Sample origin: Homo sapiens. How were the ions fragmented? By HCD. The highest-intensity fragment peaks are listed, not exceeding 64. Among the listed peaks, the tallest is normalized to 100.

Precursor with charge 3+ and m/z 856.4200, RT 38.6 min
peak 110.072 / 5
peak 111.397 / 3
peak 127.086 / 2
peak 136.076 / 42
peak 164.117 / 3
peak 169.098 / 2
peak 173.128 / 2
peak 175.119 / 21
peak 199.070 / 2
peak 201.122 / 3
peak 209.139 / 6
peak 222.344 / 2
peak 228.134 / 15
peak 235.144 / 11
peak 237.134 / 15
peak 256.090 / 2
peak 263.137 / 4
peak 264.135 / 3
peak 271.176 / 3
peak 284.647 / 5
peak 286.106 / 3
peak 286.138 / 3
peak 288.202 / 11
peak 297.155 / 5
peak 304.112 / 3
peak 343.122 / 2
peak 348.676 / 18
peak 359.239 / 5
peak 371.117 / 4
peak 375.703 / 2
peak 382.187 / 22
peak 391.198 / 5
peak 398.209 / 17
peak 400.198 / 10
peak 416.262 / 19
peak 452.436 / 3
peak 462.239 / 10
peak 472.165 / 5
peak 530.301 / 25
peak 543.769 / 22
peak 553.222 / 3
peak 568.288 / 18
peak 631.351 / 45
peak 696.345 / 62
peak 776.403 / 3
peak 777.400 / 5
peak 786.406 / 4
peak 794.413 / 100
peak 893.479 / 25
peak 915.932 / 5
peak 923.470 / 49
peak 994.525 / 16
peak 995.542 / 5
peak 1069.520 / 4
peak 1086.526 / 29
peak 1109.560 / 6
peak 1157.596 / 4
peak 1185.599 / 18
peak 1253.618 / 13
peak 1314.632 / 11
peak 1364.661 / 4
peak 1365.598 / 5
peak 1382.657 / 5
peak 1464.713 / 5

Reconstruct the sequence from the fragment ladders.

The 3+ precursor ion, m/z 856.4200, has neutral mass 2566.238 Da.

y series, C-terminal end first, starting from the mass of water plus a proton (19.018):
y1 175.119: +156.101 = R
y2 288.202: +113.083 = L/I
y3 359.239: +71.037 = A
y4 416.262: +57.023 = G
y5 530.301: +114.039 = N
y6 631.351: +101.050 = T
y7 794.413: +163.062 = Y
y8 893.479: +99.066 = V
y9 994.525: +101.046 = T
y10 1109.560: +115.035 = D
y12 1253.618: +144.058 = a gap that could be G + S
y13 1382.657: +129.039 = E
What remains between the final y ion and the whole peptide (MH+)? 1184.59 = residues not identified by this step

Starting from a proton (1.007), the b series reads from the N-terminus:
b2 237.134: +236.127 = a gap that could be H + V
b3 400.198: +163.064 = Y
b5 568.288: +168.090 = a gap that could be A + P
b6 696.345: +128.057 = Q
b8 923.470: +227.125 = a gap that could be A + R, or L/I + N, or Q + V
b9 1086.526: +163.056 = Y
b10 1185.599: +99.073 = V
b11 1314.632: +129.033 = E

Combined: <236.127>Y<168.090>Q<227.125>YVE<144.058>DTVYTNGALR. These steps give only the mass of each gap. Read L as L or I.

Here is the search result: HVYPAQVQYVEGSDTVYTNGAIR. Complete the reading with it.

- HV: calculated 236.127, observed 236.127
- PA: calculated 168.090, observed 168.090
- VQ: calculated 227.127, observed 227.125
- GS: calculated 144.053, observed 144.058
Whole peptide: calculated 2566.245 Da, measured 2566.238.

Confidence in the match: 99%
Peaks accounted for:
* 175.119 = y1
* 288.202 = y2
* 359.239 = y3
* 416.262 = y4
* 530.301 = y5
* 631.351 = y6
* 794.413 = y7
* 893.479 = y8
* 994.525 = y9
* 1109.560 = y10
* 1253.618 = y12
* 1382.657 = y13
* 237.134 = b2
* 400.198 = b3
* 568.288 = b5
* 284.647 = b5²⁺
* 696.345 = b6
* 348.676 = b6²⁺
* 398.209 = b7²⁺
* 923.470 = b8
* 462.239 = b8²⁺
* 1086.526 = b9
* 543.769 = b9²⁺
* 1185.599 = b10
* 1314.632 = b11
* 271.176 = y2-NH3
* 776.403 = y7-H2O
* 382.187 = b3-H2O
* 777.400 = b7-H2O
* 1069.520 = b9-NH3
* 209.139 = a2
* 169.098 = internal PA
* 173.128 = internal TV-CO
* 201.122 = internal TV
* 228.134 = internal QV
* 235.144 = internal VY-CO
* 263.137 = internal VY
* 286.138 = internal VEG
* 297.155 = internal PAQ
* 304.112 = internal SDT
* 391.198 = internal VQY
* 110.072 = H immonium
* 136.076 = Y immonium